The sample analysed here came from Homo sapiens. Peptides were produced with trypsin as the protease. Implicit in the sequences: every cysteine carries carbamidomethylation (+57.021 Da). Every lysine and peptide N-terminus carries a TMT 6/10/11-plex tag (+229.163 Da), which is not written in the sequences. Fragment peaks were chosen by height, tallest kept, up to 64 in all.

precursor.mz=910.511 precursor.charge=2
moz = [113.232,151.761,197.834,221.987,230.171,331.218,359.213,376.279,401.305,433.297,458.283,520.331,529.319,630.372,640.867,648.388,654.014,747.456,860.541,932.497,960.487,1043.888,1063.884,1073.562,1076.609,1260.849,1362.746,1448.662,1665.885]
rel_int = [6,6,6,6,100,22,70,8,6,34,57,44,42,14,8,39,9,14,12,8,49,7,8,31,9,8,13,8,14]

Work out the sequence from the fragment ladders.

With a charge of 2+, the precursor at m/z 910.511 amounts to 1819.007 Da as a neutral molecule.

With water plus a proton (19.018) as the starting point, the y ladder from the C-terminus reads:
y1 376.279: +357.261 = K(+229.16)
y2 433.297: +57.018 = G
y3 520.331: +87.034 = S
y4 648.388: +128.057 = Q
y5 747.456: +99.068 = V
y6 860.541: +113.085 = L/I
y8 1076.609: +216.068 = a gap that may be D + T, or E + S (this step gives no order)
y 1362.746: +286.137 = a stretch of undetermined residues
Last y ion to whole peptide (MH+): 457.27 = a gap that may be D + L/I, or E + V, or M + P, or N + N, after taking off the terminal +229.16 (this step gives no order)

Here is the b series, read from the N-terminus and starting from a proton (1.007):
b1 359.213: +358.206 = E with the terminal +229.16
b2 458.283: +99.070 = V
b3 529.319: +71.036 = A
b4 630.372: +101.053 = T
b 960.487: +330.115 = a stretch of undetermined residues
b 1073.562: +113.075 = L/I

Joining the ladders at b 630.372 and y 1076.609: 114.04 = N

The steps fix EVATN<216.068>LVQSGK, where a mass stands for residues that they leave open. Mass does not tell L from I, so L stands for either.

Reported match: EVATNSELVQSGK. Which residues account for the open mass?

- SE: calculated 216.075, observed 216.068
Calculated mass 1819.009 Da; observed 1819.007 Da.

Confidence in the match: near certain
What each peak is: cleaved tag 230.171 | b1 359.213 | b2 458.283 | b7 960.487 | y3 520.331 | b3 529.319 | y4 648.388 | y2 433.297 | b8 1073.562 | a1 331.218 | y5 747.456 | b4 630.372 | y11 1362.746 | y6 860.541 | y8 1076.609 | y1 376.279